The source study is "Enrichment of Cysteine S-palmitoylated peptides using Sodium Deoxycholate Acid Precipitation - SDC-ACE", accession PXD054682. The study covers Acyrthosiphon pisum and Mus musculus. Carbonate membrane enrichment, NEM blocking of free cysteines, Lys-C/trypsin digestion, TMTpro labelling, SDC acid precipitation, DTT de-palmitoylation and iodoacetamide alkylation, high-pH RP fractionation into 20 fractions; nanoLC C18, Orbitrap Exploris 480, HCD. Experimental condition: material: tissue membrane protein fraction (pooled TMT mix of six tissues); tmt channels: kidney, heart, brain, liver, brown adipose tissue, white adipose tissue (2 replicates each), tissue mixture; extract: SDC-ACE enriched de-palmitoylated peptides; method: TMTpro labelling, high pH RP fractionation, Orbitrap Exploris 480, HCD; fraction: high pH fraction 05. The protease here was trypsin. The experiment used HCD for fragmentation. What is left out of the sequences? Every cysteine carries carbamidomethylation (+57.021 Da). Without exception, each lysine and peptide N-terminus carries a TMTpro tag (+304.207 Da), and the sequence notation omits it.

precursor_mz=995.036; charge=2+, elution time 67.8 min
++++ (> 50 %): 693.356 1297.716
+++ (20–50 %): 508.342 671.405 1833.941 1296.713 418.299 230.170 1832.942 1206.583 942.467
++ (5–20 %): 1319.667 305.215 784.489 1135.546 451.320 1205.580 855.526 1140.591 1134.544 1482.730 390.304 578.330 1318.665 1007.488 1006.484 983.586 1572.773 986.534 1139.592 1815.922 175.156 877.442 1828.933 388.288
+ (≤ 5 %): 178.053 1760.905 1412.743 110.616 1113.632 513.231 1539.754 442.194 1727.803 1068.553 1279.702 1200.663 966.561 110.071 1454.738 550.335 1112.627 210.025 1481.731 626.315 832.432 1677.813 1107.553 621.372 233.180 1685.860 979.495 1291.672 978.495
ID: LCDPSEQALYGK, 0.99
Chemical formula: C75[13C]14H143N17[15N]4O27S
Explained intensity: 59%
Bond coverage: 10 of 11
Organism: Mus musculus
Neutral mass: 1988.057 Da
Residues the ladder does not order: P4-S5
Peak annotations:
ion	m/z
b3	693.36
y2	508.34
y3	671.41
y9	1296.71
b1	418.30
b8 iso1	1206.58
tag ion	305.22
y4	784.49
b7 iso1	1135.55
y1	451.32
b8	1205.58
y5	855.53
b7	1134.54
a1	390.30
b2	578.33
b9	1318.67
b6 iso1	1007.49
b6	1006.48
y6	983.59
b5	877.44
y7 iso1	1113.63
internal-PSEQA	513.23
internal-PSEQ	442.19
y6-NH3	966.56
a2	550.34
y7	1112.63
b10	1481.73
internal-PSEQAL	626.32
a6 iso1	979.50
a6	978.50